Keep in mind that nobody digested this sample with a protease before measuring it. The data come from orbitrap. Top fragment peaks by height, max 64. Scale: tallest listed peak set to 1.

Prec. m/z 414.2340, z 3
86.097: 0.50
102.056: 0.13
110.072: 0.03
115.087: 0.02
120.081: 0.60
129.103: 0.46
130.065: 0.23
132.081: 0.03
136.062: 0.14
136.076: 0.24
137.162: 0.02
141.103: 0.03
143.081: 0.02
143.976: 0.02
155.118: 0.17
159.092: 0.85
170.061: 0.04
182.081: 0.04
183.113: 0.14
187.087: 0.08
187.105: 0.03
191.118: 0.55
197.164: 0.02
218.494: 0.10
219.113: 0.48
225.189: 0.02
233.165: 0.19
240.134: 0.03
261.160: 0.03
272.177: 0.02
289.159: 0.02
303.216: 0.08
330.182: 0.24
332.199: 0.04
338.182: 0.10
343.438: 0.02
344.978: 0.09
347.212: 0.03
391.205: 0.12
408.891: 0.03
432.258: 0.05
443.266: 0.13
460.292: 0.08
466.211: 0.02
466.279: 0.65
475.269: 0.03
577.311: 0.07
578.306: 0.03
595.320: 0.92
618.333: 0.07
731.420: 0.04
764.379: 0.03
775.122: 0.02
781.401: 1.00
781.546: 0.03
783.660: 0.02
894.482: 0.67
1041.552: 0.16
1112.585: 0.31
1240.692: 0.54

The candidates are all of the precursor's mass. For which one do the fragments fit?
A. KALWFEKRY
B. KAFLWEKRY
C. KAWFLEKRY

KAFLWEKRY, candidate B.

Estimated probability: 99%
Interpreted peaks:
182.08: y1
338.18: y2
466.28: y3
595.32: y4
781.40: y5
391.21: y5++
894.48: y6
1041.55: y7
1112.59: y8
347.21: b3
460.29: b4
577.31: y4-H2O
289.16: y4-H2O++
764.38: y5-NH3
183.11: b2-NH3
330.18: b3-NH3
443.27: b4-NH3
1240.69: p
191.12: internal AF-CO
219.11: internal AF
233.17: internal FL-CO
261.16: internal FL
332.20: internal AFL
86.10: immonium L/I
102.06: immonium E
120.08: immonium F
136.08: immonium Y
159.09: immonium W